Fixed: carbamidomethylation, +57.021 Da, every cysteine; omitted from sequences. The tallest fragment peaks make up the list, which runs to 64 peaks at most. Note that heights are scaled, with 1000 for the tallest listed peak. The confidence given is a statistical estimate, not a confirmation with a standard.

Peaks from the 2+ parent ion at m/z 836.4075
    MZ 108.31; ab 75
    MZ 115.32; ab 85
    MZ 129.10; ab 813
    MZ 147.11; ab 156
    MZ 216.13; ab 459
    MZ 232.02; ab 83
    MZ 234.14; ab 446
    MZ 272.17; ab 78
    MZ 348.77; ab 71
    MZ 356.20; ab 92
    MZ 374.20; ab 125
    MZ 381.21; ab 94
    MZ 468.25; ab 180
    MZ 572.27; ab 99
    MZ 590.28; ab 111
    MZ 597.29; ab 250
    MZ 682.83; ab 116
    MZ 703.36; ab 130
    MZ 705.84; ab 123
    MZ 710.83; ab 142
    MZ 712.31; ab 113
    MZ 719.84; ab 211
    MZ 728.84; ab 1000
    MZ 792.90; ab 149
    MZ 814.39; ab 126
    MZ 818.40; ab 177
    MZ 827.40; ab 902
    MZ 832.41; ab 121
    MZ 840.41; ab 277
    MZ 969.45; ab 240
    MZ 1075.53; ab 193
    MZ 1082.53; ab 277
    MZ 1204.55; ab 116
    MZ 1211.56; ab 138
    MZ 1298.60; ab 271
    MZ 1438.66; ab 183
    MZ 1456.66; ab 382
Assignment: SKGTSELEKDESFSK
Chance of being right: 0.99
Lower-ranked matches: none
Elemental formula: C70H114N18O29
Share of listed intensity explained: 91%
Bond coverage: 13 of 14
Observed mass: 1670.800 Da
Order not fixed by the main ion series: G3-T4
Labelled peaks:
ion	m/z
y1-H2O	129.10
y1	147.11
b2	216.13
y2	234.14
b4-H2O	356.20
b4	374.20
y3	381.21
y4	468.25
b6-H2O	572.27
b6	590.28
y5	597.29
b7	703.36
b13-H2O++	710.83
y6	712.31
b13++	719.84
y13++	728.84
y14++	792.90
b8-H2O	814.39
precursor-H2O++	827.40
b8	832.41
y7	840.41
y8	969.45
b10	1075.53
y9	1082.53
b11	1204.55
y10	1211.56
y11	1298.60
b13	1438.66
y13	1456.66

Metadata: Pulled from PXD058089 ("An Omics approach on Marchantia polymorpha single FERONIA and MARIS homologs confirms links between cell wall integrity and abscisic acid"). The sample analysed here came from Marchantia polymorpha. Sample details: run type: fraction series; material: thallus with rhizoids; pooled conditions: Tak-1, Tak-2, Mpfer-1, Mpmri-1; extract: strong cation exchange fractionation; fraction: SCX fraction 8. For digestion, trypsin was used. Spectra were recorded on Q Exactive Plus using HCD fragmentation.